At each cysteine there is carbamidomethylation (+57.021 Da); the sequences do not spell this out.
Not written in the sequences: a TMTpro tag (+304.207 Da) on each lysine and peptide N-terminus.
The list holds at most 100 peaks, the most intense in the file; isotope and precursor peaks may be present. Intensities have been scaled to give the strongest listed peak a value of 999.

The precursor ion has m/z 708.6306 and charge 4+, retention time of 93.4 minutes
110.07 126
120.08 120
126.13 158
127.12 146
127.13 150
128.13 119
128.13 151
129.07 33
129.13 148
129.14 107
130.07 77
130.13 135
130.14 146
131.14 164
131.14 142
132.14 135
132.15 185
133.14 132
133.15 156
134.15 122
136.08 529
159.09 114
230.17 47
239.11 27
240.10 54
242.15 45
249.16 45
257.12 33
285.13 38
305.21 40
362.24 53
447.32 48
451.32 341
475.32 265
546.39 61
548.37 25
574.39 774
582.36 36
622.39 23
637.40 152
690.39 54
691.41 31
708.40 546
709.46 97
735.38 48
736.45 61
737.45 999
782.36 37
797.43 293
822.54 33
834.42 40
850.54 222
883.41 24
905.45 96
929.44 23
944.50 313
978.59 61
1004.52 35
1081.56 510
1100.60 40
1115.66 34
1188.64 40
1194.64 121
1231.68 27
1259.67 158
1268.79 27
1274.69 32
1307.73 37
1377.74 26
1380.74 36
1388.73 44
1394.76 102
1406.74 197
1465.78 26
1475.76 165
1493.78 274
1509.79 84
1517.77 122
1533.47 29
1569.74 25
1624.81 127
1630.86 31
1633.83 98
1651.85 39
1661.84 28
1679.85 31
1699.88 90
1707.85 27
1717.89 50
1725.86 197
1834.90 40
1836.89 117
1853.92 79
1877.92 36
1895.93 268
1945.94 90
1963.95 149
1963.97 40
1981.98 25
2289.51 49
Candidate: GLVYIQQTDDSLIHFCWK
Posterior probability: 0.99
Modifications: only the fixed ones
Chemical formula: C118[13C]14H201N27[15N]4O35S
Error: -1.4 ppm
Explained intensity: 70%
Bond coverage: 17 of 17
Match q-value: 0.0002
Neutral mass: 2830.493 Da
Stretches of unproven order: none
Assigned peaks: 110.07 -> immonium H, 120.08 -> immonium F, 126.13 -> reporter, 127.12 -> reporter, 127.13 -> reporter, 128.13 -> reporter, 128.13 -> reporter, 129.13 -> reporter, 129.14 -> reporter, 130.13 -> reporter, 130.14 -> reporter, 131.14 -> reporter, 131.14 -> reporter, 132.14 -> reporter, 132.15 -> reporter, 133.14 -> reporter, 133.15 -> reporter, 134.15 -> reporter, 136.08 -> immonium Y, 159.09 -> immonium W, 242.15 -> int(IQ), 257.12 -> int(QQ), 285.13 -> int(HF), 305.21 -> tag ion, 362.24 -> b1, 447.32 -> a2, 451.32 -> y1, 475.32 -> b2, 546.39 -> a3, 574.39 -> b3, 637.40 -> y2, 709.46 -> a4, 737.45 -> b4, 797.43 -> y3, 822.54 -> a5, 850.54 -> b5, 944.50 -> y4, 978.59 -> b6, 1081.56 -> y5, 1194.64 -> y6, 1307.73 -> y7, 1394.76 -> y8, 1509.79 -> y9, 1624.81 -> y10, 1707.85 -> y11-H2O, 1725.86 -> y11, 1836.89 -> y12-NH3, 1853.92 -> y12, 1963.97 -> y13-H2O, 1981.98 -> y13

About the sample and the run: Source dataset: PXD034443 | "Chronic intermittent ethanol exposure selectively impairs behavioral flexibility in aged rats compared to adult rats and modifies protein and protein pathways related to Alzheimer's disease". Taxonomy: Rattus norvegicus. Experimental condition: material: hippocampus; time: young adult (8 weeks old at start); tmt mix: ethanol gavage and water gavage rats; fraction: 12. Digested with trypsin. These spectra were measured on Q Exactive HF.